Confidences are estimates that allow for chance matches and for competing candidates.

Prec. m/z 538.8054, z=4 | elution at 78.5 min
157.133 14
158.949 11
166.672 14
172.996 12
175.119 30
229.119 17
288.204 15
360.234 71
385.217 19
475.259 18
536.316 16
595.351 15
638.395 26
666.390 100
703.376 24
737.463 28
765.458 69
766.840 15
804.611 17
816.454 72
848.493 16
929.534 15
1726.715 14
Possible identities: {"DRLPLAVVGSNTIIEVN(deam)GKR": "99%"}
Modifications: deamidation on N17 | Elemental formula: C93H162N28O30 | Calculated monoisotopic mass: 2151.2012 Da | Mass error: -4.0 ppm | Intensity explained: 78% | Protein: Septin (SEPTIN7, A0ABI7WMC4) | Protein positions: 242-261 | Taxon: Felis catus
Fragment annotation:
175.119: y1
229.119: int. EV
360.234: y3
385.217: b3
475.259: y4
595.351: b5
638.395: a6
666.390: b6
703.376: y6
737.463: a7
765.458: b7
816.454: y7
929.534: y8

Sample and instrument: Species sampled: Felis catus. Experimental condition: material: brain tissue; health: healthy. The protease here was trypsin. For these measurements the instrument was Q Exactive HF and fragmentation was done by HCD.